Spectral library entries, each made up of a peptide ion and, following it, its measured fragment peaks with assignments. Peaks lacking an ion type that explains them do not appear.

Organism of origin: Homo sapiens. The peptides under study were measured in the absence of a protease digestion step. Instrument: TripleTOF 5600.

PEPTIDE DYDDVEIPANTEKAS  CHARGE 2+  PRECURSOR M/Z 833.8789
[
251.099,9999 "a2"
279.100,2759 "b2"
344.147,1028 "DVE internal"
394.126,3056 "b3"
509.151,1595 "b4"
513.231,1616 "PANTE internal"
580.231,1077 "a5"
608.222,1760 "b5"
649.314,1125 "y6"
737.276,2243 "b6"
817.411,6816 "y8"
850.362,1470 "b7"
930.482,1442 "y9"
]
Estimated probability: 0.99

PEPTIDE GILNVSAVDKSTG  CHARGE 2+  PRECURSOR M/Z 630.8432
[
159.079,2939 "y2-H2O"
392.212,3305 "y4"
469.311,2447 "a5"
497.311,3469 "b5"
507.238,5976 "y5"
537.263,2019 "y11-NH3^2+"
588.294,3613 "y6-H2O"
677.343,5898 "y7"
764.380,9999 "y8"
863.449,4621 "y9"
869.476,2317 "b9"
977.493,4223 "y10"
1167.639,3230 "b12-H2O"
]
Estimated probability: 0.99

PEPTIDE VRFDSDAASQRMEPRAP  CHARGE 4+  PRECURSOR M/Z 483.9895
[
120.080,384 "b2-NH3^2+"
239.149,1423 "b2-NH3"
256.173,546 "b2"
263.101,350 "FD internal"
343.204,298 "y3"
372.198,236 "SQR internal"
405.206,255 "y11^3+"
440.261,3518 "y4"
518.275,1961 "b4"
569.292,248 "y5"
587.289,533 "b5-H2O"
605.300,1579 "b5"
700.348,447 "y6"
702.318,727 "b6-H2O"
703.333,613 "b6-H2O iso1"
720.332,7211 "b6"
791.376,3503 "b7"
792.392,308 "b7 iso1"
862.409,413 "b8"
967.478,478 "y8-NH3"
984.503,1135 "y8"
1053.529,252 "y9-H2O"
1071.539,9999 "y9"
1124.575,608 "y10-H2O"
1142.578,8339 "y10"
1195.590,419 "y11-H2O"
1213.616,3781 "y11"
1328.657,889 "y12"
]
Estimated probability: 0.99

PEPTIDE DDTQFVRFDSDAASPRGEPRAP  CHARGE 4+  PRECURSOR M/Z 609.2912
[
203.062,2478 "a2"
231.059,4710 "b2"
314.101,1229 "b3-H2O"
440.256,6747 "y4"
554.801,1521 "y11^2+"
604.792,2644 "p-H2O^4+"
605.037,3722 "p-NH3^4+"
655.831,1257 "y13^2+"
786.884,2084 "y15^2+"
862.430,2551 "b7"
862.447,1270 "y8-NH3"
949.474,1499 "y9-NH3"
1020.505,1138 "y10-NH3"
1037.542,1280 "y10"
1108.575,3684 "y11"
1223.646,1867 "y12"
1310.615,1740 "y13"
1425.668,1944 "y14"
1572.729,1242 "y15"
1728.841,2215 "y16"
1827.935,1892 "y17"
1975.009,9999 "y18"
2085.028,2311 "y19-H2O"
2103.071,1673 "y19"
]
Estimated probability: 0.99